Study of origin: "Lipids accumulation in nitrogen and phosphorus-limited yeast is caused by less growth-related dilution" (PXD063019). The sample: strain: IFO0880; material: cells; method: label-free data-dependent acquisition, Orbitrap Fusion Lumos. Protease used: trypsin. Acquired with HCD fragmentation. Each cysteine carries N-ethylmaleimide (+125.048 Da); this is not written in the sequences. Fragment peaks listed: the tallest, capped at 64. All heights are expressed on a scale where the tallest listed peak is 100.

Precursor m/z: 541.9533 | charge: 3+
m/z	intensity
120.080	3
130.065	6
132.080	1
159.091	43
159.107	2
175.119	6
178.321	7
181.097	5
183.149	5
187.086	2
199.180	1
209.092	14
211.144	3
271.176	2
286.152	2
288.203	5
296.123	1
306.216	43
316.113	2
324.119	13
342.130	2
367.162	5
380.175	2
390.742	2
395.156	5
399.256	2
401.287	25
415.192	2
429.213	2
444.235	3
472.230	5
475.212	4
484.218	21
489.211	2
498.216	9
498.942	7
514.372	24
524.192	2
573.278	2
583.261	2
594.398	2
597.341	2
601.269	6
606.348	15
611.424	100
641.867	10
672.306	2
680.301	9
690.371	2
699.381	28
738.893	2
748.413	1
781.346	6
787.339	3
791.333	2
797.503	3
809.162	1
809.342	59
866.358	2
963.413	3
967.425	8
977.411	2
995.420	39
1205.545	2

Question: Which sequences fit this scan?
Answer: EPDAEREWPLLIR
Probability correct: 99%
Alternatives: -

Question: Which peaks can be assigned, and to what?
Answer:
- 159.091: imm(W)
- 175.119: y1
- 183.149: PL-CO internal
- 209.092: b2-H2O
- 211.144: PL internal
- 271.176: y2-NH3
- 286.152: ER internal
- 288.203: y2
- 306.216: y5++
- 316.113: DAE internal
- 324.119: b3-H2O
- 342.130: b3
- 390.742: y6-NH3++
- 395.156: b4-H2O
- 399.256: y6++
- 401.287: y3
- 415.192: ERE internal
- 472.230: REW internal
- 498.216: b8-H2O++
- 498.942: y12+++
- 514.372: y4
- 594.398: y5-NH3
- 597.341: y9-H2O++
- 601.269: EREW internal
- 606.348: y9++
- 611.424: y5
- 641.867: y10++
- 680.301: b6-H2O
- 690.371: y11-H2O++
- 699.381: y11++
- 797.503: y6
- 809.342: b7-H2O
- 995.420: b8-H2O